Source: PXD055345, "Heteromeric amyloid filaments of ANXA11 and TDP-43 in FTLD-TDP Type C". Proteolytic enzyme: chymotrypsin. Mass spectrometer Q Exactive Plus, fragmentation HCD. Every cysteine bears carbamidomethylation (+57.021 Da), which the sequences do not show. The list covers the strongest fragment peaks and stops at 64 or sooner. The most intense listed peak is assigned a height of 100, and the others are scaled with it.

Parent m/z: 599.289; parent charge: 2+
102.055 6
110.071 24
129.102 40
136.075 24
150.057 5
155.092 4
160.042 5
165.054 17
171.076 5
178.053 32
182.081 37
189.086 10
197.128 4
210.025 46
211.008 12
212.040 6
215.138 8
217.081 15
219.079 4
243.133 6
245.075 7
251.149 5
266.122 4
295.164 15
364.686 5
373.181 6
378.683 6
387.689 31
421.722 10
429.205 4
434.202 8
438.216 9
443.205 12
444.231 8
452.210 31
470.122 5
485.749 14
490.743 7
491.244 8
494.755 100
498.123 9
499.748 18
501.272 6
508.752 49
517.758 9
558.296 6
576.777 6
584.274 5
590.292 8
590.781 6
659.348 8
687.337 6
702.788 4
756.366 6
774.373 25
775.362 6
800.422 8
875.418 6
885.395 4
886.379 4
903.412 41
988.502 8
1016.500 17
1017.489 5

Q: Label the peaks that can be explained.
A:
m/z 182.08: y1 +Y
m/z 295.16: y2 +L
m/z 217.08: b2 +SE
m/z 373.18: b3 +R
m/z 501.27: b4 +K
m/z 558.30: b5 +G
m/z 659.35: b6 +T
m/z 774.37: b7 +D
m/z 387.69: b7²⁺
m/z 903.41: b8 +E
m/z 452.21: b8²⁺
m/z 1016.50: b9 +L
m/z 508.75: b9²⁺
m/z 756.37: b7-H2O
m/z 378.68: b7-H2O²⁺
m/z 885.40: b8-H2O
m/z 886.38: b8-NH3
m/z 443.21: b8-H2O²⁺
m/z 499.75: b9-H2O²⁺
m/z 189.09: a2
m/z 875.42: a8
m/z 988.50: a9
m/z 590.78: precursor-NH3²⁺
m/z 215.14: internal EL-CO
m/z 243.13: internal EL
m/z 245.08: internal DE
m/z 102.06: immonium E
m/z 136.08: immonium Y

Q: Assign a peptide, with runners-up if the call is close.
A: SERKGTDELY
ID confidence: secure

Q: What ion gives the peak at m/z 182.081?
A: You are looking at y1 at m/z 182.081, which corresponds to the last residue (Y), charge 1+.